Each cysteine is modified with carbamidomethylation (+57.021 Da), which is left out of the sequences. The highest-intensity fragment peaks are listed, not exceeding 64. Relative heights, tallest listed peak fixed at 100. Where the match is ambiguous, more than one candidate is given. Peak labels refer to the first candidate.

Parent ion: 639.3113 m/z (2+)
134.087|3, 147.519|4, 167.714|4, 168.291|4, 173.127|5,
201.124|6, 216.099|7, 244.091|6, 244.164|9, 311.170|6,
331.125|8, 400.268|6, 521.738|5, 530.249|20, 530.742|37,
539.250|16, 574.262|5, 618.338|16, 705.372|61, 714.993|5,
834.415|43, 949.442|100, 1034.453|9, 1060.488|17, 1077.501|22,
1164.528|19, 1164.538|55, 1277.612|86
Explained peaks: a2 = 173.127 | b2 = 201.124 | int(SQ) = 216.099 | int(QD) = 244.091 | y2 = 244.164 | b3-H2O = 311.170 | int(SQD) = 331.125 | y3 = 400.268 | y9-H2O²⁺ = 530.249 | y9-NH3²⁺ = 530.742 | y9²⁺ = 539.250 | y10-NH3²⁺ = 574.262 | y5 = 618.338 | y6 = 705.372 | y7 = 834.415 | y8 = 949.442 | b9 = 1034.453 | y9-NH3 = 1060.488 | y9 = 1077.501 | y10 = 1164.528 | parent = 1277.612
Putative peptide: LSQDESSMRPK, high
PTMs: none
Error: -0.1 ppm
Matched intensity: 86%
Cleavages seen: 8 of 10
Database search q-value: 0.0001
Organism: Trichoplusia ni

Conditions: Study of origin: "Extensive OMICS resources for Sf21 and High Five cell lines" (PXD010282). Organisms in this study: Spodoptera frugiperda and Trichoplusia ni. The sample: strain: High Five; material: cells; extract: tryptic peptides, high pH reversed-phase prefractionated; method: MaxQuant Andromeda peak list, HCD FTMS. The proteins had been digested by trypsin. Fragment m/z values are singly charged equivalents where a charge could be assigned, and as recorded otherwise.